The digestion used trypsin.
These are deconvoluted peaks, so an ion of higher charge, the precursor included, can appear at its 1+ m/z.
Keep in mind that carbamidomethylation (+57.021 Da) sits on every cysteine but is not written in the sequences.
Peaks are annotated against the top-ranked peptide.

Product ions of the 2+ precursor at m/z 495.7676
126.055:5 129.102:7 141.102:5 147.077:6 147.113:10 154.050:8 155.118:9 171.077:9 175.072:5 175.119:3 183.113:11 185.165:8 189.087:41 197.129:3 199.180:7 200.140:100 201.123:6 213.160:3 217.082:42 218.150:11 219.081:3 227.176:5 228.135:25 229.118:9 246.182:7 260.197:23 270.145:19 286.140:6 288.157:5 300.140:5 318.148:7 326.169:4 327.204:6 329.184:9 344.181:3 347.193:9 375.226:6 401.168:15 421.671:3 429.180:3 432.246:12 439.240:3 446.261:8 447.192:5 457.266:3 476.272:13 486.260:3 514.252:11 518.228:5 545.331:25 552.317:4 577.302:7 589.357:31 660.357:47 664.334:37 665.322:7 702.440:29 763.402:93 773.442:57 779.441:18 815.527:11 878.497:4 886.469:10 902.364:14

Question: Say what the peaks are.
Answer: [(147.113, "y1 +K"), (218.150, "y2 +A"), (347.193, "y3 +E"), (446.261, "y4 +V"), (577.302, "y5 +M"), (664.334, "y6 +S"), (763.402, "y7 +V"), (228.135, "b2 +NI"), (327.204, "b3 +V"), (129.102, "y1-H2O"), (201.123, "y2-NH3"), (329.184, "y3-H2O"), (200.140, "a2"), (300.140, "internal VSM-H2O"), (318.148, "internal VSM"), (447.192, "internal SMVE")]

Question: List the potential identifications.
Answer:
* NIVSMVEAK, 0.99